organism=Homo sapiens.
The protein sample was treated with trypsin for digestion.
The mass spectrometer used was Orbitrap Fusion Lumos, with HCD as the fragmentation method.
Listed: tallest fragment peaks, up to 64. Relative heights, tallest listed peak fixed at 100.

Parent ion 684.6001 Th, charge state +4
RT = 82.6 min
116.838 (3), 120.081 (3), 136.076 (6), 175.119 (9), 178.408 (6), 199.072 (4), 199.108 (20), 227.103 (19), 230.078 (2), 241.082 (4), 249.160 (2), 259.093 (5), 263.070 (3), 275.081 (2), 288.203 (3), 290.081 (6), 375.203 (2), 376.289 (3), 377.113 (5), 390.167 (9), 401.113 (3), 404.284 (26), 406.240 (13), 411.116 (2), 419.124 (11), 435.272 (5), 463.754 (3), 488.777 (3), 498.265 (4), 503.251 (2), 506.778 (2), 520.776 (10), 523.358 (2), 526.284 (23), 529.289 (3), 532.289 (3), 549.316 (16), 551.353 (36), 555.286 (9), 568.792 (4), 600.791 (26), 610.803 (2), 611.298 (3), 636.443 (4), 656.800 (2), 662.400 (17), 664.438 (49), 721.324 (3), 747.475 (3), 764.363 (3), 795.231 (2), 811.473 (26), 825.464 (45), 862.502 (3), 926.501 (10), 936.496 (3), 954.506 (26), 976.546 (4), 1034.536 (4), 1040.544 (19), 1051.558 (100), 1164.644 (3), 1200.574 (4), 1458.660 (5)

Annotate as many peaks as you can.
1051.558 -> y8, 664.438 -> b3, 825.464 -> y6, 551.353 -> b2, 954.506 -> y7, 404.284 -> b1, 811.473 -> b4, 526.284 -> y8++, 199.108 -> int(PE-CO), 1040.544 -> b6, 227.103 -> int(PE), 662.400 -> y5, 549.316 -> y4, 419.124 -> int(C[+57.0215]EE), 926.501 -> b5, 390.167 -> int(PEY), 175.119 -> y1, 290.081 -> int(C[+57.0215]E), 136.076 -> immonium Y, 259.093 -> int(EE), 377.113 -> int(M[+15.9949]DN), 435.272 -> y3, 1458.660 -> b9, 1200.574 -> b7, 1034.536 -> y8-NH3, 241.082 -> int(EE-H2O), 636.443 -> a3, 976.546 -> b6-CH4SO, 263.070 -> int(M[+15.9949]D), 401.113 -> int(C[+57.0215]EE-H2O), 376.289 -> a1, 747.475 -> b4-CH4SO, 936.496 -> y7-H2O, 532.289 -> y4-NH3, 288.203 -> y2, 1164.644 -> y9, 862.502 -> b5-CH4SO, 120.081 -> immonium F, 764.363 -> int(PEYLNF), 230.078 -> int(DN), 375.203 -> int(LNF), 503.251 -> int(IPEY), 523.358 -> a2, 275.081 -> int(NC[+57.0215])

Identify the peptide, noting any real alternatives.
[+304.2071]-VFIM[+15.9949]DNC[+57.0215]EELIPEYLNFIR, probability 0.99

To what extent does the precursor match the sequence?
The calculated m/z is 684.5991, so the error is +1.5 ppm.

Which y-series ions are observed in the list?
y1, y2, y3, y4, y5, y6, y7, y8 and y9.

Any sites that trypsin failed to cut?
None present.

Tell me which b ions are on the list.
b1, b2, b3, b4, b5, b6, b7 and b9.